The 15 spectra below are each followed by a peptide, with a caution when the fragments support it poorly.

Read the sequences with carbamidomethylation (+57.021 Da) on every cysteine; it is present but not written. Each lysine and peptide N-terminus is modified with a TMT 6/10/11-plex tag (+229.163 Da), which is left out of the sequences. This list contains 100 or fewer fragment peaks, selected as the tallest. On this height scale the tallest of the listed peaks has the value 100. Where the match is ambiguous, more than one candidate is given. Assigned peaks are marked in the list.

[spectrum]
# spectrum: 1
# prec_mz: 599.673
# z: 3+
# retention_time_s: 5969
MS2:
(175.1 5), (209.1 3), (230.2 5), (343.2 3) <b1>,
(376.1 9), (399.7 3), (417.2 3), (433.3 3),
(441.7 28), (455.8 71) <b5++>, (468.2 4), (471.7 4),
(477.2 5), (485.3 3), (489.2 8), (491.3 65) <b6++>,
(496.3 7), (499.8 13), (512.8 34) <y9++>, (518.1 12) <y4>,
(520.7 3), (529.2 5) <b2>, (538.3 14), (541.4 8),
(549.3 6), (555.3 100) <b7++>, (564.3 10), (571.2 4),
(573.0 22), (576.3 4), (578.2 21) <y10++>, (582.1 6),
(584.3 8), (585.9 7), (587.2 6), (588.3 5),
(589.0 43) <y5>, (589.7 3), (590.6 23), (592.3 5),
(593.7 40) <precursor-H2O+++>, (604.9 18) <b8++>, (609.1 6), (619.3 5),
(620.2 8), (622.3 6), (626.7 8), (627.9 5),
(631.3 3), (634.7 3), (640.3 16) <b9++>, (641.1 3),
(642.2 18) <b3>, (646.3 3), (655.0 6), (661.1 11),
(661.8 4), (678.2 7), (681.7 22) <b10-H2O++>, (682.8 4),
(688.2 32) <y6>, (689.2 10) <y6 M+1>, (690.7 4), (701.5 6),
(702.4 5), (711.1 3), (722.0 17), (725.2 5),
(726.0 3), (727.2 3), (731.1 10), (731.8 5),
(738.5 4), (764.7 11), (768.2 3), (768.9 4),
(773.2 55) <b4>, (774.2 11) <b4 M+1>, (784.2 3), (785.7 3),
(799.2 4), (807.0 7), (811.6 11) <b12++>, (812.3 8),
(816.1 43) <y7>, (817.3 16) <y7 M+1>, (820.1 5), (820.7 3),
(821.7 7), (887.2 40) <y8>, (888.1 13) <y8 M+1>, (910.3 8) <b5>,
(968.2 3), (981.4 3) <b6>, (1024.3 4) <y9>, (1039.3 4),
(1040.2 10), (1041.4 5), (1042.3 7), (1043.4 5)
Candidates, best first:
  LWLMHAQVATIER (confidence 99%)
Chemical formula: C79[13C]4H134N21[15N]O20S | Calculated monoisotopic mass: 1795.9970 Da | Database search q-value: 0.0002 | Precursor neutral mass: 1795.997 Da

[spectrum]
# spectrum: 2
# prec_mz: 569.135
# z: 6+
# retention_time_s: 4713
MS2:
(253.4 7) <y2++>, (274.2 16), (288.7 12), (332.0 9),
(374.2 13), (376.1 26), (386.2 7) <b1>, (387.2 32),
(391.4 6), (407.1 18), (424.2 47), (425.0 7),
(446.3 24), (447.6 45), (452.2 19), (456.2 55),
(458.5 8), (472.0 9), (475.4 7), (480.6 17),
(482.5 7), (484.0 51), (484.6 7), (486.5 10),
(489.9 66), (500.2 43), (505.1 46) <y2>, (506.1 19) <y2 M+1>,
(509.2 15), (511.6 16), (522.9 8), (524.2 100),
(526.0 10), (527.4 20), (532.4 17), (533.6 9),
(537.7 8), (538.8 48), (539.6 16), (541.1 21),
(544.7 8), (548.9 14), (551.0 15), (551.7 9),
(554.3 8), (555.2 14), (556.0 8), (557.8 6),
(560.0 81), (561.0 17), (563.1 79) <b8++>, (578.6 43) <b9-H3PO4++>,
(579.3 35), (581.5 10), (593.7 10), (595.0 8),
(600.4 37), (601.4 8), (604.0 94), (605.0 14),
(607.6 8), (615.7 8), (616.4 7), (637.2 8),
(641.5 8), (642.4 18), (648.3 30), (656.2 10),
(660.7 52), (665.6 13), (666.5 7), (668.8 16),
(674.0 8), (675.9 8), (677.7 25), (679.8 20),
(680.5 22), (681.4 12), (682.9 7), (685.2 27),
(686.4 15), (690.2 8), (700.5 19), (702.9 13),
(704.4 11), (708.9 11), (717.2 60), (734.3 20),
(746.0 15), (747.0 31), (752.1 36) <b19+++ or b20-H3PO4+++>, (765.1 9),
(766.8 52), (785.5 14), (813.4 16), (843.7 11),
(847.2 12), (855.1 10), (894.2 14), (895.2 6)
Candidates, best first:
  RRGSGS[Phospho]VDETLFALPAASEPVIPSSAEK (confidence 50%)
  RRGS[Phospho]GSVDETLFALPAASEPVIPSSAEK (confidence 25%)
  RRGSGSVDET[Phospho]LFALPAASEPVIPSSAEK (confidence 15%)
  RRGSGSVDETLFALPAAS[Phospho]EPVIPSSAEK (confidence 5%)
Localization is not certain.
Precursor neutral mass: 3408.766 Da

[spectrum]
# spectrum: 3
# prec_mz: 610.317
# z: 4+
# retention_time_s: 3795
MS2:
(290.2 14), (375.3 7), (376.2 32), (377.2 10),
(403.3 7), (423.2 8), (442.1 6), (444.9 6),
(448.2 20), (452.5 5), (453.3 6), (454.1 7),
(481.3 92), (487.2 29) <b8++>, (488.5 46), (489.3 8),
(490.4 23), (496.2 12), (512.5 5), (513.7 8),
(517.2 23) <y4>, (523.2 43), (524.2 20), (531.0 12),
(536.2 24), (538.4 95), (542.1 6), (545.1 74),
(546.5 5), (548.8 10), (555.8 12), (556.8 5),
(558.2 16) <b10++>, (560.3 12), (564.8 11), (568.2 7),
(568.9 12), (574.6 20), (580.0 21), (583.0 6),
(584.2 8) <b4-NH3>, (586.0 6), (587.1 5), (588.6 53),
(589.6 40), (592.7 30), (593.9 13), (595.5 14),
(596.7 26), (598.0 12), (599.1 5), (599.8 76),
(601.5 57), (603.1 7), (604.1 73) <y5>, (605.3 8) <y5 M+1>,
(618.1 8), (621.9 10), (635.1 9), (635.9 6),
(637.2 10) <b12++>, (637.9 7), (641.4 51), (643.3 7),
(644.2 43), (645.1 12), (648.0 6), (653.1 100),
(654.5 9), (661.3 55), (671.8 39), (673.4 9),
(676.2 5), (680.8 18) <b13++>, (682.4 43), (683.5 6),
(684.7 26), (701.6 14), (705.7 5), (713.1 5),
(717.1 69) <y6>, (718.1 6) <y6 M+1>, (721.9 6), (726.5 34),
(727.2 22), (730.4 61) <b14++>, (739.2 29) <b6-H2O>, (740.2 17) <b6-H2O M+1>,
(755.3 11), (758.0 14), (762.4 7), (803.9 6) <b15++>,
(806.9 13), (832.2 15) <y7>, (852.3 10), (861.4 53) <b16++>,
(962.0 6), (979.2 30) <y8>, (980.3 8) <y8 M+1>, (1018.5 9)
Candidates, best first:
  RGTGGVDTAATGSVFDISNLDR (confidence 99%)
Chemical formula: C99[13C]4H169N30[15N]O37 | Calculated monoisotopic mass: 2437.2400 Da | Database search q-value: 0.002 | Precursor neutral mass: 2437.239 Da

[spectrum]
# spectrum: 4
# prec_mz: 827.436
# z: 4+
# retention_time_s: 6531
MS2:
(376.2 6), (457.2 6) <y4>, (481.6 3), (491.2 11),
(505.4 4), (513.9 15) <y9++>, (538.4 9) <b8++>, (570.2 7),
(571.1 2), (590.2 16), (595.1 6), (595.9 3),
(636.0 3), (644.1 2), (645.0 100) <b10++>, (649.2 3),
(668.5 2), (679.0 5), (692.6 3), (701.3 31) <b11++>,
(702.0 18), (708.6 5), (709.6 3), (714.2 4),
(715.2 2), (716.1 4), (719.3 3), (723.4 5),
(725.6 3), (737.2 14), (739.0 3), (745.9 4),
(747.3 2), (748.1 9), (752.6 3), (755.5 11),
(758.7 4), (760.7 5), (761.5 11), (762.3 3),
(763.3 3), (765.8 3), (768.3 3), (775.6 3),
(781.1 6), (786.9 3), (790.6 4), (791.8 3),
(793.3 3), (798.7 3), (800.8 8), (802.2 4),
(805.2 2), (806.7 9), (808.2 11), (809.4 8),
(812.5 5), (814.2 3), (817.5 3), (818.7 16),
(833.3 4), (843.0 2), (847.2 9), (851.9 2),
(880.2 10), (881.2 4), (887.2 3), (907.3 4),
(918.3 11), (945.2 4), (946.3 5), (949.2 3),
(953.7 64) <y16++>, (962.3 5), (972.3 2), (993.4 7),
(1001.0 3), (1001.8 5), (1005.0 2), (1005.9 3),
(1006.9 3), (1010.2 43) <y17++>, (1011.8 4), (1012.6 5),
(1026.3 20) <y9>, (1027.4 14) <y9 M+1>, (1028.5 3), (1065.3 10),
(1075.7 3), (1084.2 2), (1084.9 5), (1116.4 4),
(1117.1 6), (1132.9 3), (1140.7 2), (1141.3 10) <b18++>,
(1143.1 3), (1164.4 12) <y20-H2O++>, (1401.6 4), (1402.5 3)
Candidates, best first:
  YQALGAELNVLPFCSQFIPMEVINAPR (confidence 90%)
Chemical formula: C148[13C]4H237N36[15N]O41S2 | Calculated monoisotopic mass: 3305.7144 Da | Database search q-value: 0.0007 | Precursor neutral mass: 3305.715 Da

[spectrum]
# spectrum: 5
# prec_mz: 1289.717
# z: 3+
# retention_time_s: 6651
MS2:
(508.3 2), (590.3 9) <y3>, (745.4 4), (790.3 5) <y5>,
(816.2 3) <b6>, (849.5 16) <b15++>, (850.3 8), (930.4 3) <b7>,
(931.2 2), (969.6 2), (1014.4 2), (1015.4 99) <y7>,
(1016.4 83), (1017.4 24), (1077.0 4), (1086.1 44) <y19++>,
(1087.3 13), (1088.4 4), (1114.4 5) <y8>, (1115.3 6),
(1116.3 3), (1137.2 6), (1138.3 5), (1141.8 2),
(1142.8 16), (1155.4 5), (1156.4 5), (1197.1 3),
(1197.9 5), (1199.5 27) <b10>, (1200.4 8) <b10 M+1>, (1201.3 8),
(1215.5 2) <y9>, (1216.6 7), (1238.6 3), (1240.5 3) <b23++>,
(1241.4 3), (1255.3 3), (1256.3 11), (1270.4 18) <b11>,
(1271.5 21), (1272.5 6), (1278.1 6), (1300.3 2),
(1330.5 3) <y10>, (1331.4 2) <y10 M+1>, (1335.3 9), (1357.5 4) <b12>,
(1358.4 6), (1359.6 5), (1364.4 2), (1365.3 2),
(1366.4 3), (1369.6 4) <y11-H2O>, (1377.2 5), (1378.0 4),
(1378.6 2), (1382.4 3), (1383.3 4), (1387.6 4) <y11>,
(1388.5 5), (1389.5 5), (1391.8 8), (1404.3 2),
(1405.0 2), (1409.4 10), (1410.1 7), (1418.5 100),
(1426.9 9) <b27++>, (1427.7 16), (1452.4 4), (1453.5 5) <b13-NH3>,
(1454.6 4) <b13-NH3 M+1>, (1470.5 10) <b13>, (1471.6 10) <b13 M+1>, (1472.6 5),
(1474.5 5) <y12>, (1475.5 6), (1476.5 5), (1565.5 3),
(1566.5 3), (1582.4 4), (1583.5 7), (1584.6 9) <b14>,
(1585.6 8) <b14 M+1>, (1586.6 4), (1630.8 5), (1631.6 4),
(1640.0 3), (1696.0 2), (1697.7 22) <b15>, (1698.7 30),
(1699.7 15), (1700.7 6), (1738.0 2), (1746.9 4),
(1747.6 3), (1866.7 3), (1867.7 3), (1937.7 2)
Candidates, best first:
  EATTLANGVLASLNLPAAIEDVSGDTVPQSILTK (confidence 99%)
Chemical formula: C164[13C]8H290N40[15N]2O57 | Calculated monoisotopic mass: 3866.1294 Da | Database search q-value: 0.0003 | Precursor neutral mass: 3866.129 Da

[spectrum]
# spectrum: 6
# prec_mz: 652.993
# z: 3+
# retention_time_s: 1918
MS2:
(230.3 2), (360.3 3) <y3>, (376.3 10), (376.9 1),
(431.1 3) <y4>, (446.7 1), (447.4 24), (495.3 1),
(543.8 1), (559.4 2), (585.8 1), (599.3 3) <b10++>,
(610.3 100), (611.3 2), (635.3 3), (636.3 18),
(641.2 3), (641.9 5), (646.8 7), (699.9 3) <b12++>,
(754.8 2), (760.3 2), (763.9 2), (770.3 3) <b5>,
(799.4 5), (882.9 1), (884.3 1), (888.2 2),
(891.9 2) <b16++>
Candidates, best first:
  DSPLQGGGQQNSQAGQR (confidence 90%)
Chemical formula: C75[13C]4H130N27[15N]O30 | Calculated monoisotopic mass: 1955.9612 Da | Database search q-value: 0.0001 | Precursor neutral mass: 1955.957 Da

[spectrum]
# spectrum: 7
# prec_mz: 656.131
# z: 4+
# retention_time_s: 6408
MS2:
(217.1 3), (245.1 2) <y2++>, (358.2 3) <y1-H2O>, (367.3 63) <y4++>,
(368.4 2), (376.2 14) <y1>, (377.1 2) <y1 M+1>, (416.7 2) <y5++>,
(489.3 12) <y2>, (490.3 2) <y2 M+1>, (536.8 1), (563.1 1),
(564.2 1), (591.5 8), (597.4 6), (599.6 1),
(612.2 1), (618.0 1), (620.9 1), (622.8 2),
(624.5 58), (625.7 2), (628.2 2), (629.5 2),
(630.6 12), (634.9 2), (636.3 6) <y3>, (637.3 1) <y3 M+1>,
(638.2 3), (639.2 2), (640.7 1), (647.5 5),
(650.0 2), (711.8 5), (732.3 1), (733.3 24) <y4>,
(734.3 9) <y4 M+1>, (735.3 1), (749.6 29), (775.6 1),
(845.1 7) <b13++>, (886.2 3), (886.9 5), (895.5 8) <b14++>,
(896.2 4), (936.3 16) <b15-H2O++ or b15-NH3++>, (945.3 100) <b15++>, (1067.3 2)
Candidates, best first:
  LLFNAGNIANHFFTVPFLK (confidence 90%)
Chemical formula: C122[13C]8H195N27[15N]2O28 | Calculated monoisotopic mass: 2620.4935 Da | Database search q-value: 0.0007 | Precursor neutral mass: 2620.495 Da

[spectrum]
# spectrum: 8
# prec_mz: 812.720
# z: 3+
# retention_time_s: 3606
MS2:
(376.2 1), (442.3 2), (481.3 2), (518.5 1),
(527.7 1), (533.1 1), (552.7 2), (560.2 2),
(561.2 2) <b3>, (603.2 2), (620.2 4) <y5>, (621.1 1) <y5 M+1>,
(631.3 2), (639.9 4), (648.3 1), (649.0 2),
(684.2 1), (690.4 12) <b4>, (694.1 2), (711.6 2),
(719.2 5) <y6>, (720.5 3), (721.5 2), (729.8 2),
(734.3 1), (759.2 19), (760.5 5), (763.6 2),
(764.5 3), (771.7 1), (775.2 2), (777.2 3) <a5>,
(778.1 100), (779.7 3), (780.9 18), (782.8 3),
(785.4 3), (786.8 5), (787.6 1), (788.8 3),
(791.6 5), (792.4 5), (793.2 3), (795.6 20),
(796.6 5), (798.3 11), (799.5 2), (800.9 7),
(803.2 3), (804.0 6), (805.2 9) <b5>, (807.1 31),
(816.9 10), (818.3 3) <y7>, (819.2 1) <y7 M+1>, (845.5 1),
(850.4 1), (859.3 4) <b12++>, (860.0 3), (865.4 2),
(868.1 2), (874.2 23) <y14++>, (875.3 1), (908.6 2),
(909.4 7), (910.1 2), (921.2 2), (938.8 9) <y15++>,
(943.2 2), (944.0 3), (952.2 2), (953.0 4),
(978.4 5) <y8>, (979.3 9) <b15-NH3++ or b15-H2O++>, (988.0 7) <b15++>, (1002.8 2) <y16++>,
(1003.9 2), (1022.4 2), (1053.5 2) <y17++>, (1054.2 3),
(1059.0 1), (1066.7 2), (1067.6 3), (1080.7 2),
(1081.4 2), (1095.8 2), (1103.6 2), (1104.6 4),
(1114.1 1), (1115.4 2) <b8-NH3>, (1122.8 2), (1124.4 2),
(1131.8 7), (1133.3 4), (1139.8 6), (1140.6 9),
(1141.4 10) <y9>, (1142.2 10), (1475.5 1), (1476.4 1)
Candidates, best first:
  TTEEDRGNYYCVVSAWTR (confidence 99%)
Chemical formula: C102[13C]4H159N28[15N]O35S | Calculated monoisotopic mass: 2435.1379 Da | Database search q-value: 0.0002 | Precursor neutral mass: 2435.138 Da

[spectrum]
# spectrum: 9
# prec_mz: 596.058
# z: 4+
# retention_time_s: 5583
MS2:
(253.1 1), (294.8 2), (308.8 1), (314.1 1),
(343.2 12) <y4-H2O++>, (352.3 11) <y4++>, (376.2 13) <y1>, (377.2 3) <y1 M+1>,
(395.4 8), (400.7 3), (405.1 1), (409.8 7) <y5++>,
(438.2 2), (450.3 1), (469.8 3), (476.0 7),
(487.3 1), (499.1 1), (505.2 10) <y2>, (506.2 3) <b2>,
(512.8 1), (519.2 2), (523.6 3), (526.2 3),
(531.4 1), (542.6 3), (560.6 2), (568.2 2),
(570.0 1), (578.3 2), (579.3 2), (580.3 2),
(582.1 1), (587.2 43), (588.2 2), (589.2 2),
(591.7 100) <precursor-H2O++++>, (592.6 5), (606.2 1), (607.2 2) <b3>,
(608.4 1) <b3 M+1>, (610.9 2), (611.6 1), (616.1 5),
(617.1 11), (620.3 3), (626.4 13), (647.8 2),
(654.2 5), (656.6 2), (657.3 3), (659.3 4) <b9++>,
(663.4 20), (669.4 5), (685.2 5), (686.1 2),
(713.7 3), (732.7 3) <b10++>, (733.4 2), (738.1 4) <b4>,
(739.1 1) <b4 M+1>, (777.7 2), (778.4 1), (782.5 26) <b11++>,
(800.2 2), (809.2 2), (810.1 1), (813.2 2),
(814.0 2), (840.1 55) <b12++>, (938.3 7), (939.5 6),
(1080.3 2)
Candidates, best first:
  EFTMAEIEHFVDPTEK (confidence 99%)
Chemical formula: C102[13C]8H167N21[15N]2O33S | Calculated monoisotopic mass: 2380.2026 Da | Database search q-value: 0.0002 | Precursor neutral mass: 2380.203 Da

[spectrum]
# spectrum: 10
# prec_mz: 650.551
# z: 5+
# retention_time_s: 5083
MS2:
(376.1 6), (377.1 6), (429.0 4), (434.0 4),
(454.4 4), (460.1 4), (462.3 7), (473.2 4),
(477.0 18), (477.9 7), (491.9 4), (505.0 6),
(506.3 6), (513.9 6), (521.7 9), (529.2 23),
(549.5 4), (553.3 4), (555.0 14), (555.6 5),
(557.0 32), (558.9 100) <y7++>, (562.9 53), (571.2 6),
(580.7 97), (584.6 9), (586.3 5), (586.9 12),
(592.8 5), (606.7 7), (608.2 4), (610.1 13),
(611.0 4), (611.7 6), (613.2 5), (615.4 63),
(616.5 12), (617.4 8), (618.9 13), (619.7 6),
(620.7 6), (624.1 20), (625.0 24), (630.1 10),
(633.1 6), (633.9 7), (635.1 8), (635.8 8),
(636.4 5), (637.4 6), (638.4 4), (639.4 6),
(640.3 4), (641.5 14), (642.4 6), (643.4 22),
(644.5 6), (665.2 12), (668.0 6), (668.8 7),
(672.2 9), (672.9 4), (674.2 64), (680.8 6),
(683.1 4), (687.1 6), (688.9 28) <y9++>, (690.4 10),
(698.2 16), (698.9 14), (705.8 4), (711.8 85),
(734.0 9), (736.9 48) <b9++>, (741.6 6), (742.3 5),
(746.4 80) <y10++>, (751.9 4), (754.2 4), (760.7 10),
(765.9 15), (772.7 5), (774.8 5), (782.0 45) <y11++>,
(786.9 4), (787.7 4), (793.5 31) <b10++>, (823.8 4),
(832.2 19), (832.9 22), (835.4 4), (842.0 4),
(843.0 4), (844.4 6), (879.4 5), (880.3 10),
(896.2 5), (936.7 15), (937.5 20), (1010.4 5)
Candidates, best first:
  KIEIDNGDELTADFLYDEVHPK (confidence 99%)
Chemical formula: C138[13C]12H233N30[15N]3O46 | Calculated monoisotopic mass: 3247.7221 Da | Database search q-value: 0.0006 | Precursor neutral mass: 3247.719 Da

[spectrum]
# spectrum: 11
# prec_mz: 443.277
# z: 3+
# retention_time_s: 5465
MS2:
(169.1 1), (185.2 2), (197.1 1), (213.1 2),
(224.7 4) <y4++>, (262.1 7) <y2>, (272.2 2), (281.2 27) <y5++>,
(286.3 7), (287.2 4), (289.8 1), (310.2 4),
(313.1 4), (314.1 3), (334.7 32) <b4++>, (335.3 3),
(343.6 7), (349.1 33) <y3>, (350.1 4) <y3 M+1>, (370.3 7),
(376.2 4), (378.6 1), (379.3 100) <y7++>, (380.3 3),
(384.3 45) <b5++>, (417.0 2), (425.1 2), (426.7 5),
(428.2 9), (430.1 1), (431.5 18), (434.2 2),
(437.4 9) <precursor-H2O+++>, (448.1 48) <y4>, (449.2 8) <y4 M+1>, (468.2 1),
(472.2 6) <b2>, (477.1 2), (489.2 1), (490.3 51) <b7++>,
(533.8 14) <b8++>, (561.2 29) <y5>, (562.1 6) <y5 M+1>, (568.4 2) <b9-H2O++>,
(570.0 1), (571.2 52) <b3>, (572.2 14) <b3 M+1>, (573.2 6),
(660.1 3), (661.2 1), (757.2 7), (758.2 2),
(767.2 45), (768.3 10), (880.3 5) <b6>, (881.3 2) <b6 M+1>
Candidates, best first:
  EIVPVLVSSR (confidence 99%)
Chemical formula: C57[13C]4H107N14[15N]O17 | Calculated monoisotopic mass: 1326.8074 Da | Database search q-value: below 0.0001 | Precursor neutral mass: 1326.809 Da

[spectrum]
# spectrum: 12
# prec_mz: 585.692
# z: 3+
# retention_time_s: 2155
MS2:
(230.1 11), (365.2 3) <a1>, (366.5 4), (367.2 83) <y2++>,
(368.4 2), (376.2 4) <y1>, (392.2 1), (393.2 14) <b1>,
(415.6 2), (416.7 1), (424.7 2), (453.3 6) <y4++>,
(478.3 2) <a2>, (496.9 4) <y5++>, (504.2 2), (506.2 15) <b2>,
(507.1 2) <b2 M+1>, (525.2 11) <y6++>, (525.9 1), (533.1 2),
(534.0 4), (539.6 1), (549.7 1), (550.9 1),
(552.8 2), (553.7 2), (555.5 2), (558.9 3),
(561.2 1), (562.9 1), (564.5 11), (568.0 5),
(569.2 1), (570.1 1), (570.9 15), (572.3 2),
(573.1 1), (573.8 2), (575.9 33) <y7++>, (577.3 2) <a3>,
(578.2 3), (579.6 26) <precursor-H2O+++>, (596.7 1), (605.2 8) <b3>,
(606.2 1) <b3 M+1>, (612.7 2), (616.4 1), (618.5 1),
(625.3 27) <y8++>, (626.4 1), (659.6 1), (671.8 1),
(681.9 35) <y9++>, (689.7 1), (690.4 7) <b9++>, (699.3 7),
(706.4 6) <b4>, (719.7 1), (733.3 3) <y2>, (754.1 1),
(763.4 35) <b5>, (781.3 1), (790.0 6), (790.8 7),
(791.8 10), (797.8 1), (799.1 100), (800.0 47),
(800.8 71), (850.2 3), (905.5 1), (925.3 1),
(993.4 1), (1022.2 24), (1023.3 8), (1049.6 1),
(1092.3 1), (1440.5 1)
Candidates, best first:
  YIVTGSGDKK (confidence 99%)
Chemical formula: C71[13C]12H138N15[15N]3O22 | Calculated monoisotopic mass: 1754.0547 Da | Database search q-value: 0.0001 | Precursor neutral mass: 1754.054 Da

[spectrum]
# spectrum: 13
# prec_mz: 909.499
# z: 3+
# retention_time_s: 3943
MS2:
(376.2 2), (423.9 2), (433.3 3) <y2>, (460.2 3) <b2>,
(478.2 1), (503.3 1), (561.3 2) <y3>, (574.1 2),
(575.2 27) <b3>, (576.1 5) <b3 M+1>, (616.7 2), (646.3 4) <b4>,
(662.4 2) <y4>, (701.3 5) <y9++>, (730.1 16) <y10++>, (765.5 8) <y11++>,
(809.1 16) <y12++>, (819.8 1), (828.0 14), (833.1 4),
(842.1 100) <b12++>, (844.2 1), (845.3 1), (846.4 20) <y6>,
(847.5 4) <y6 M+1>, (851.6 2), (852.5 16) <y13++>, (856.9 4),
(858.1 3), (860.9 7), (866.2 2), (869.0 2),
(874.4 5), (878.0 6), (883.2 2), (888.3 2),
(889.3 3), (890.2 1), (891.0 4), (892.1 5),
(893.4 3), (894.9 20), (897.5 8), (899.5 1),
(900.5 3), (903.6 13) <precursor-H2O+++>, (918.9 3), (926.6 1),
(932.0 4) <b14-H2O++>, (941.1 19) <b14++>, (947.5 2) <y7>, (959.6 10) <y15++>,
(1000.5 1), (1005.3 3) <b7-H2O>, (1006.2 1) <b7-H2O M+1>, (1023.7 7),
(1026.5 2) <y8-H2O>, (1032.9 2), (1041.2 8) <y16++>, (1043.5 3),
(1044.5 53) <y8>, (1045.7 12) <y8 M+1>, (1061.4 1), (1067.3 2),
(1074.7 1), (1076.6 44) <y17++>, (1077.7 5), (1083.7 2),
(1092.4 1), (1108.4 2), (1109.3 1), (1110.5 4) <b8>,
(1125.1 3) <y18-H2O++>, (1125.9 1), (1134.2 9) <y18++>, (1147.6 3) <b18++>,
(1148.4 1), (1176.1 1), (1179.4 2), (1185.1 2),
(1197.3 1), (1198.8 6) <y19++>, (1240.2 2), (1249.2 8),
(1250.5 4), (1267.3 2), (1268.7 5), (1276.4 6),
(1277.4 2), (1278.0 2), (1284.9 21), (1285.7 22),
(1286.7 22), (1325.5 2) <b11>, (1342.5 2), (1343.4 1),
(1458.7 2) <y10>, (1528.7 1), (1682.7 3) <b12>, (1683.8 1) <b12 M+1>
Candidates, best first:
  TEDAYTISSAGKPTPSTQGK (confidence 99%)
Chemical formula: C110[13C]12H199N26[15N]3O40 | Calculated monoisotopic mass: 2725.4743 Da | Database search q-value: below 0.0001 | Precursor neutral mass: 2725.475 Da

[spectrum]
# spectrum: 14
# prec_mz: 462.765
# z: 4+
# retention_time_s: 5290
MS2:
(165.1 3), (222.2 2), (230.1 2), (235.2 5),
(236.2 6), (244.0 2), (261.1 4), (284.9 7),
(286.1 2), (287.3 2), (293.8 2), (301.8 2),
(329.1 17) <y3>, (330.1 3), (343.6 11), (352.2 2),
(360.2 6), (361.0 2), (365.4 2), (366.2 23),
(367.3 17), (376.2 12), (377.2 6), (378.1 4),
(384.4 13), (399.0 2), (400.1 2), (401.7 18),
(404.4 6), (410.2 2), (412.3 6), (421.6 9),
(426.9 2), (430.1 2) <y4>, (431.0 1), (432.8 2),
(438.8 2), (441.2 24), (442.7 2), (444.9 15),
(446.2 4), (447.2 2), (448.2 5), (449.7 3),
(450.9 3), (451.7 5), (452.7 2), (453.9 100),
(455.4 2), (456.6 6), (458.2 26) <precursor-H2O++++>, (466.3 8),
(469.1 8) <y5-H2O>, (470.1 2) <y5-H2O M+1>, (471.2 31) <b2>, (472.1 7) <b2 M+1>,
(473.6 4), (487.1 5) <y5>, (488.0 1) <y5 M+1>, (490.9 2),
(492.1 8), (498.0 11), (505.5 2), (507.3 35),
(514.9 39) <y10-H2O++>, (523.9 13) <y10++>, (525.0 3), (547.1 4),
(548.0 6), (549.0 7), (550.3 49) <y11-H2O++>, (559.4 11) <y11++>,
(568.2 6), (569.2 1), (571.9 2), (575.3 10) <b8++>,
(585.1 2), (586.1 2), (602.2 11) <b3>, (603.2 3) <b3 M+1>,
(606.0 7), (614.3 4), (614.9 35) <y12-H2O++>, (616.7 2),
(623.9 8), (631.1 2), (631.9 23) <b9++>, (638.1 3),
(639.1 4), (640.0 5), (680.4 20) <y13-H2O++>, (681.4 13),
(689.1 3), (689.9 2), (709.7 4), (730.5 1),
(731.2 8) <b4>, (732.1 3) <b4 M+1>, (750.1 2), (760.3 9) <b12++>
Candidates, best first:
  LQMEAPHIIVGTPGR (confidence 99%)
Chemical formula: C79[13C]4H139N22[15N]O22S | Calculated monoisotopic mass: 1847.0290 Da | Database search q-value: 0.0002 | Precursor neutral mass: 1847.031 Da

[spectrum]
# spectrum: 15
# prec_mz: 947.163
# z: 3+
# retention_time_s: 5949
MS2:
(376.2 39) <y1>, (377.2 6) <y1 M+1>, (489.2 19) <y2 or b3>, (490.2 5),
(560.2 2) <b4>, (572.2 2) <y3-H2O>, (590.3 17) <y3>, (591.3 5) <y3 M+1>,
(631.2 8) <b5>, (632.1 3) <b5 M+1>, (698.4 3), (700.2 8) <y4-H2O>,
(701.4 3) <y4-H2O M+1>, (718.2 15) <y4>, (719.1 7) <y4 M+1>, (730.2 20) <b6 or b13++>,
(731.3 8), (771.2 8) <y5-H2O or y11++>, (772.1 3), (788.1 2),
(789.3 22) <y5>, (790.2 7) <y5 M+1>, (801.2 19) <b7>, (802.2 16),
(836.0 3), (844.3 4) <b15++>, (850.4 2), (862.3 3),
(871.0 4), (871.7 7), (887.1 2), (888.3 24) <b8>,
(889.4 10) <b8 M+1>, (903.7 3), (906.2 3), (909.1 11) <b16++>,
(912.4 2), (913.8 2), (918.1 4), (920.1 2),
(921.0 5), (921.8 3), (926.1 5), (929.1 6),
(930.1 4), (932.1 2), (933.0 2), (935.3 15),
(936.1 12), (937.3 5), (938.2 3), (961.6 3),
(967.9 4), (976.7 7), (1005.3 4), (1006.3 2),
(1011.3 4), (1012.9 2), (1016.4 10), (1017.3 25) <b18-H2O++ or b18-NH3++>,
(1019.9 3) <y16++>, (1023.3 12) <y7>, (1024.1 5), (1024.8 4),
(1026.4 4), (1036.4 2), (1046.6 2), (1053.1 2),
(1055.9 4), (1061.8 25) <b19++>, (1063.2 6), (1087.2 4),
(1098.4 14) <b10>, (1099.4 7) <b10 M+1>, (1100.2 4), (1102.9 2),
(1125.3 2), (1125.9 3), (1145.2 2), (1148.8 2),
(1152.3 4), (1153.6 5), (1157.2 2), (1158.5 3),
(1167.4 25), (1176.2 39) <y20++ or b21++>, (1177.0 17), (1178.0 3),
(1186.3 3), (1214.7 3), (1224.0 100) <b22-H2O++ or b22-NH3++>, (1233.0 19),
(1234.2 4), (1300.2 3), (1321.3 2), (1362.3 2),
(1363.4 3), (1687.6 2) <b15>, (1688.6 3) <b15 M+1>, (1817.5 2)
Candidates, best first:
  AGMAAVASPISNCDLESFAQTLK (confidence 99%)
Chemical formula: C117[13C]8H205N29[15N]2O39S2 | Calculated monoisotopic mass: 2838.4661 Da | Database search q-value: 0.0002 | Precursor neutral mass: 2838.467 Da

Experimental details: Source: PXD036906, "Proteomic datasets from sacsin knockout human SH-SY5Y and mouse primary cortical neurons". The sample originates from Mus musculus. The proteins underwent trypsin digestion. Method used for fragmentation: CID. MS2 resolution: low (0.5 m/z tolerance).